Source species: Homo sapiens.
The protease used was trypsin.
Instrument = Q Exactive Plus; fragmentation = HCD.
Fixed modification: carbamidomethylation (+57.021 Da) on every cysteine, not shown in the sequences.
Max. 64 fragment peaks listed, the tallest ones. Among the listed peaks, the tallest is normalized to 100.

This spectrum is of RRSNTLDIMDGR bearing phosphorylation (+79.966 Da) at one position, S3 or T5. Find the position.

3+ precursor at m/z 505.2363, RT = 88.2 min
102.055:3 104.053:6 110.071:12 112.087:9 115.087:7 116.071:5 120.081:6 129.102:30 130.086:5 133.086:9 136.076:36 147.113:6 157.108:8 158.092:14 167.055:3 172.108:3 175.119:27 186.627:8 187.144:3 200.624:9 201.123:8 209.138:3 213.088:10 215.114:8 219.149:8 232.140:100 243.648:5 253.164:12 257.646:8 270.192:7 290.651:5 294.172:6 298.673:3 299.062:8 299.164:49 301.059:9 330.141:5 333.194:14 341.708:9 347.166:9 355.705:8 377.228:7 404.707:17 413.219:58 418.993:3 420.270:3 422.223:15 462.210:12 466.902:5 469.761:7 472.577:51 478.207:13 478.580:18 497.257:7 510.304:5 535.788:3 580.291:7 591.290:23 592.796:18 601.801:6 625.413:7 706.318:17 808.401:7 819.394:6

Ion(s) b3^2 at 200.624 and b4^2 at 257.646: match for T5, no match for S3. RRSNT[Phospho]LDIMDGR, with T5 as the site.

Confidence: 0.98
Peak annotations: 104.053 (M immonium); 112.087 (R-NH3 immonium); 157.108 (b2^2); 158.092 (y1-NH3); 175.119 (y1); 200.624 (b3^2); 215.114 (y2-NH3); 232.140 (y2); 257.646 (b4^2); 299.164 (b5-H3PO4^2); 330.141 (y3-NH3); 347.166 (y3); 355.705 (b6-H3PO4^2); 413.219 (b7-H3PO4^2); 462.210 (b7^2); 469.761 (b8-H3PO4^2); 472.577 (precursor-H3PO4^3); 478.207 (y4); 497.257 (b4-NH3); 591.290 (y5); 592.796 (b10-H3PO4^2); 706.318 (y6); 819.394 (y7)